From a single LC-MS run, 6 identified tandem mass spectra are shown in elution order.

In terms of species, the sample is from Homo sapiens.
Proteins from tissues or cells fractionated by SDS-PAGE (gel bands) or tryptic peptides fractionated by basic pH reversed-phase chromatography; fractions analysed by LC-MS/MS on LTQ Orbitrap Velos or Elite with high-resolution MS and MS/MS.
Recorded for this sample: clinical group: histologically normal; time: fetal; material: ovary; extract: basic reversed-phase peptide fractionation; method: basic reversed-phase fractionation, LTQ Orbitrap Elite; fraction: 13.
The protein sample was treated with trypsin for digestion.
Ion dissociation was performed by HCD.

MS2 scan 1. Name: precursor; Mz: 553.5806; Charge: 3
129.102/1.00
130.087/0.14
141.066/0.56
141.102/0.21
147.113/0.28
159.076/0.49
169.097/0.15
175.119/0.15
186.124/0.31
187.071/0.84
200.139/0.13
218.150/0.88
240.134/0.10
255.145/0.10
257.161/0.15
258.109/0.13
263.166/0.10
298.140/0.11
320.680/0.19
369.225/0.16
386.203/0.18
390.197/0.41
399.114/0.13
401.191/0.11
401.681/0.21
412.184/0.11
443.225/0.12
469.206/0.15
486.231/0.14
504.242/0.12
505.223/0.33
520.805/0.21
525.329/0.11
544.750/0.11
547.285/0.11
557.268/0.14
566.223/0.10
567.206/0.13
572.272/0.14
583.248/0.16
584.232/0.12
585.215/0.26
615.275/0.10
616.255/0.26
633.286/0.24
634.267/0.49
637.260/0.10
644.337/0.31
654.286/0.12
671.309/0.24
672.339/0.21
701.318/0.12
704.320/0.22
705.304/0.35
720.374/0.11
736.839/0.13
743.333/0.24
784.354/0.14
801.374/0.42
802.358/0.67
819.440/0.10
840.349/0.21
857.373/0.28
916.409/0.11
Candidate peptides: {"ADAGKEGNNPAEN[+0.9840]GDAK": 0.95}
Calculated monoisotopic mass: 1657.7180 Da; Precursor error: +1.2 ppm; Taxon: Homo sapiens; Precursor neutral mass: 1657.720 Da; Order not shown by the fragments: A1-D2, G4-K5, G7-N8, G14-D15
Ion assignments: y1 at 147.11; y2 at 218.15; y4 at 390.20; y5 at 505.22; y6 at 634.27; y7 at 705.30; y8 at 802.36; y8^2 at 401.68; y9 at 916.41; y14^2 at 701.32; y15^2 at 736.84; b2 at 187.07; b3 at 258.11; b5 at 443.23; b6 at 572.27; b8 at 743.33; b9 at 857.37; y1-18 at 129.10; y1-17 at 130.09; y2-18 at 200.14; y6-18 at 616.26; y8-18 at 784.35; b9-17 at 840.35; b10-17^2 at 469.21; a2 at 159.08; int(PA-28) at 141.10; int(PA) at 169.10; int(GK) at 186.12; int(AGK) at 257.16; int(PAE) at 298.14; int(AGKE) at 386.20; int(NPAE) at 412.18; int(PAEN[+0.9840]GD) at 585.22

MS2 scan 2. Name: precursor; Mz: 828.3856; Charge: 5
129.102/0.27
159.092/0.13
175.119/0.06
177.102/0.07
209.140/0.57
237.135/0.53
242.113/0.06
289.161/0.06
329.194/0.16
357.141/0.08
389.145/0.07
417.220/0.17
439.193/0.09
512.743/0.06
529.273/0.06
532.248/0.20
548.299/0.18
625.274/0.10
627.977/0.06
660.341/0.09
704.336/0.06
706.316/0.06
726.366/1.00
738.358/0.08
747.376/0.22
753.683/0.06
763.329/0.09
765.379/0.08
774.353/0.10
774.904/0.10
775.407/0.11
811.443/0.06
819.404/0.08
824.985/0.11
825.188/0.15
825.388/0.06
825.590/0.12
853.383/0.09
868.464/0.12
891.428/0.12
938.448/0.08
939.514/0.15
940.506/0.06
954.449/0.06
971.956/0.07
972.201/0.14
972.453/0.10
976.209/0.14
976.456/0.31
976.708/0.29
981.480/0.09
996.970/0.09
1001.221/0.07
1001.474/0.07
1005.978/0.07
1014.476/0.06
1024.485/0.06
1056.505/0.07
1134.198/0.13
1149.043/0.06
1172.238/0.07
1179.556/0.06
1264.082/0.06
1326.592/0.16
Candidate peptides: {"HVSDWLDETNKGTKTEGETEVKKDEAGENYSKDQGGR": 0.90}
Calculated monoisotopic mass: 4136.9159 Da; Precursor error: -5.9 ppm; Taxon: Homo sapiens; Precursor neutral mass: 4136.892 Da; Order not shown by the fragments: H1-V2, S3-D4, E8-K11, G12-K14, T15-E16, G17-E18, T19-V21, D24-E28, N29-Y30
Ion assignments: y1 at 175.12; y3 at 289.16; y4 at 417.22; y5 at 532.25; y6 at 660.34; y7 at 747.38; y9 at 1024.49; y9^2 at 512.74; y14^2 at 763.33; y16^2 at 891.43; y19^3 at 704.34; y21^2 at 1149.04; y23^2 at 1264.08; y26^3 at 938.45; y31^3 at 1134.20; b2 at 237.14; b4 at 439.19; b5 at 625.27; b6 at 738.36; b7 at 853.38; b18^2 at 1014.48; y18-17^2 at 996.97; a2 at 209.14; a7 at 825.39; p-17^5 at 824.99; int(SDW) at 389.15; imm. W at 159.09; p-17^5 M+1 at 825.19

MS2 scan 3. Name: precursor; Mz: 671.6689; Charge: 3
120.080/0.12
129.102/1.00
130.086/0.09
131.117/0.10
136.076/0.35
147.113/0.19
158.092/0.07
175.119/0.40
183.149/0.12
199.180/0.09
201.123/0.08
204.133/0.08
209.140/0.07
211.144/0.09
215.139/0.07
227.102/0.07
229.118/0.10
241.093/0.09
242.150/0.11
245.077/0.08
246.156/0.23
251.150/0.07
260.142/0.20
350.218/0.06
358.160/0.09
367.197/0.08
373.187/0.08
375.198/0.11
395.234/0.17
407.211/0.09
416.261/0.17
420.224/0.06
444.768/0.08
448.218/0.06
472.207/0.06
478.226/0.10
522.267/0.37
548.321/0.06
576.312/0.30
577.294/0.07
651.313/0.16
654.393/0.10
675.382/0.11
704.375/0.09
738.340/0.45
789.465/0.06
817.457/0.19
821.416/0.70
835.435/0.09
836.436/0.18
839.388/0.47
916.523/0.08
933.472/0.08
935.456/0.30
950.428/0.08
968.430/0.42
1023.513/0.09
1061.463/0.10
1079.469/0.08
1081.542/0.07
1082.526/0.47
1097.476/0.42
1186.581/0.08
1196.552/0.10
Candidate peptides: {"LQKGGLGYVEETSEFEAR": 0.99}
Calculated monoisotopic mass: 2011.9851 Da; Precursor error: -0.1 ppm; Taxon: Homo sapiens; Precursor neutral mass: 2011.985 Da; Order not shown by the fragments: L1-Q2, K3-G7
Ion assignments: y1 at 175.12; y2 at 246.16; y3 at 375.20; y4 at 522.27; y5 at 651.31; y6 at 738.34; y7 at 839.39; y8 at 968.43; y9 at 1097.48; y10 at 1196.55; b2 at 242.15; b7 at 654.39; b8 at 817.46; b9 at 916.52; y1-17 at 158.09; y8-18 at 950.43; y9-18 at 1079.47; a8 at 789.47; int(VEE) at 358.16; imm. F at 120.08; imm. Y at 136.08
Probable second peptide in the scan: MKFNPFVTSDR, charge 2, m/z 671.34; its peaks: b2 at 260.14; b3 at 407.21; y4 at 478.23; y5 at 577.29; y7 at 821.42; y8 at 935.46; y9 at 1082.53

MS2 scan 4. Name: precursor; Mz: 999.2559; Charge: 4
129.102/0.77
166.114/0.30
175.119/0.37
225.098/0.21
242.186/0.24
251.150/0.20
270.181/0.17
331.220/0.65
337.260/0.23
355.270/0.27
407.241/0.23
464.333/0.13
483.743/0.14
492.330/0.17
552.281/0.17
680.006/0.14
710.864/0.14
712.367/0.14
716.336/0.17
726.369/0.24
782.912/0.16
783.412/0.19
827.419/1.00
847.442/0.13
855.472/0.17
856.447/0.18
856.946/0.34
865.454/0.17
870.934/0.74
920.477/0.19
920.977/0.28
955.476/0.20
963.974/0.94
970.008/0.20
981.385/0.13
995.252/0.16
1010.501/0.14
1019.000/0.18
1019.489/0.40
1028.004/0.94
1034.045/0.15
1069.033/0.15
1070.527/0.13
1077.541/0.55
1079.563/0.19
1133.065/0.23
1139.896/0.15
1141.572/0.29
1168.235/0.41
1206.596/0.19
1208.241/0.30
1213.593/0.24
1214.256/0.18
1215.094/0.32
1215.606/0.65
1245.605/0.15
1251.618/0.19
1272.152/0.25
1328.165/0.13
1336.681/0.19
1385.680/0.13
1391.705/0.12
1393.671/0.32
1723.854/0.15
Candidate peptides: {"LKLHSFESHKDEIFQVQWSPHNETILASSGTDRR with an M+1 precursor": 0.90}
Calculated monoisotopic mass: 3991.9929 Da; Taxon: Homo sapiens; Precursor neutral mass: 3992.994 Da (M+1 peak); Order not shown by the fragments: L1-K2, S5-E7, S8-H9, D11-E12, P20-G30, T31-D32
Ion assignments: y1 at 175.12; y2 at 331.22; y2^2 at 166.11; y15^2 at 827.42; y16^2 at 870.93; y17^2 at 963.97; y18^2 at 1028.00; y19^2 at 1077.54; y20^2 at 1141.57; y21^2 at 1215.09; y24^2 at 1393.67; y31^3 at 1213.59; b2 at 242.19; b3 at 355.27; b4 at 492.33; b7 at 855.47; b9 at 1079.56; b12^2 at 726.37; b13^2 at 782.91; b14^2 at 856.45; b15^2 at 920.48; b16^2 at 970.01; b17^2 at 1034.05; b30^2 at 1723.85; y18-18^2 at 1019.00; y18-17^2 at 1019.49; y19-17^2 at 1069.03; y20-17^2 at 1133.07; y21-17^2 at 1206.60; b3-18 at 337.26; b14-18^2 at 847.44; a4 at 464.33; int(HS) at 225.10; int(LH) at 251.15; b13^2 M+1 at 783.41; b14^2 M+1 at 856.95; b15^2 M+1 at 920.98; y21^2 M+1 at 1215.61

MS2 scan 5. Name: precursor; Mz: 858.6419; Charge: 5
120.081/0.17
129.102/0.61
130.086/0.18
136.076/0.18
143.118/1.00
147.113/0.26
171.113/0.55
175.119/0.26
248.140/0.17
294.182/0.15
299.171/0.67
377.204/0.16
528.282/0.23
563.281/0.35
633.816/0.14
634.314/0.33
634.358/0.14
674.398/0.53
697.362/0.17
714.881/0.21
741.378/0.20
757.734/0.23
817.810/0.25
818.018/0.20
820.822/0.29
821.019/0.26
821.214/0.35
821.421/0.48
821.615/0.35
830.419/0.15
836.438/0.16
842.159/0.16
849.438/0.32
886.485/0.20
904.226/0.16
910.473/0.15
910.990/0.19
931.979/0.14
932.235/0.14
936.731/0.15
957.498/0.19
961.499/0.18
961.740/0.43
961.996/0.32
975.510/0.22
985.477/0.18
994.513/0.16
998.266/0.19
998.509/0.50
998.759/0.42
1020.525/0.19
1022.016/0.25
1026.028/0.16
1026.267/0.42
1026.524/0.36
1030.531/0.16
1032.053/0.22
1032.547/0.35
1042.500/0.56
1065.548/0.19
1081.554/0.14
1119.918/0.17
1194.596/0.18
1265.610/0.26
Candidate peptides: {"AVQFTEEKLGQAEKTELDAHLENLLSKAEC[+57.0215]TKIWTEK with an M+1 precursor": 0.85}
Calculated monoisotopic mass: 4287.1733 Da; Taxon: Homo sapiens; Precursor neutral mass: 4288.173 Da (M+1 peak); Order not shown by the fragments: A1-V2, F4-L9, G10-K14, T15-D18, A19-H20, N23-S26, C30-I33, T35-E36
Ion assignments: y1 at 147.11; y3 at 377.20; y4 at 563.28; y8 at 1065.55; y9 at 1194.60; y10 at 1265.61; y11^2 at 697.36; y15^2 at 910.99; y16^2 at 975.51; y17^2 at 1032.05; y19^3 at 757.73; y23^3 at 910.47; y28^3 at 1081.55; b2 at 171.11; b3 at 299.17; y1-18 at 129.10; y1-17 at 130.09; a2 at 143.12; imm. F at 120.08; y17^2 M+1 at 1032.55

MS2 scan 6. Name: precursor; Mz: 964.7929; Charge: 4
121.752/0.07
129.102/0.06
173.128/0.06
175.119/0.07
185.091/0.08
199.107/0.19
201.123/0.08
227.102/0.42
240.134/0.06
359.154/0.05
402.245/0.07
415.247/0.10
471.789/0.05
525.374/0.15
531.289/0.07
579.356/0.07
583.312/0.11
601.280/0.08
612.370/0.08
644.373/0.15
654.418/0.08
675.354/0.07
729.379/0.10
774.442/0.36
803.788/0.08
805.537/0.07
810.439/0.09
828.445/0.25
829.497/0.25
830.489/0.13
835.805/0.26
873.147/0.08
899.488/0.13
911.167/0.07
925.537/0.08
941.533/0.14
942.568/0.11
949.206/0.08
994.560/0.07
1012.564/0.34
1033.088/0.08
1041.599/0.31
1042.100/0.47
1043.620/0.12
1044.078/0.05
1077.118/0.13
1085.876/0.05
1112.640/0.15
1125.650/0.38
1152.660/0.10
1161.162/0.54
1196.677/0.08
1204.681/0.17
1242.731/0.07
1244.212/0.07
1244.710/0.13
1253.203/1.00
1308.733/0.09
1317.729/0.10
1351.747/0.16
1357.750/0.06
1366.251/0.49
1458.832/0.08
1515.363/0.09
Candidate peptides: {"LSAEAEKVLALPEPSPAAPTLRSELELTLGKLEQVR": 0.99}
Calculated monoisotopic mass: 3855.1357 Da; Precursor error: +1.8 ppm; Taxon: Homo sapiens; Precursor neutral mass: 3855.142 Da; Order not shown by the fragments: L1-S2, A3-E4, A5-E6, P19-L27, G30-K31, Q34-V35
Ion assignments: y1 at 175.12; y3 at 402.25; y4 at 531.29; y5 at 644.37; y7 at 829.50; y7^2 at 415.25; y8 at 942.57; y8^2 at 471.79; y9 at 1043.62; y18^2 at 1041.60; y19^2 at 1077.12; y20^2 at 1112.64; y21^2 at 1161.16; y21^3 at 774.44; y22^2 at 1204.68; y23^2 at 1253.20; y23^3 at 835.81; y24^2 at 1317.73; y25^2 at 1366.25; y25^3 at 911.17; y32^3 at 1152.66; b2 at 201.12; b6 at 601.28; b7 at 729.38; b8 at 828.45; b9 at 941.53; b10 at 1012.56; b11 at 1125.65; b13 at 1351.75; y8-17 at 925.54; y18-17^2 at 1033.09; y23-18^2 at 1244.21; y24-18^2 at 1308.73; y25-17^2 at 1357.75; b8-18 at 810.44; b10-18 at 994.56; a2 at 173.13; int(PS) at 185.09; int(PT) at 199.11; int(PE) at 227.10; int(PAA) at 240.13; int(SAEA) at 359.15; y18^2 M+1 at 1042.10; y23-18^2 M+1 at 1244.71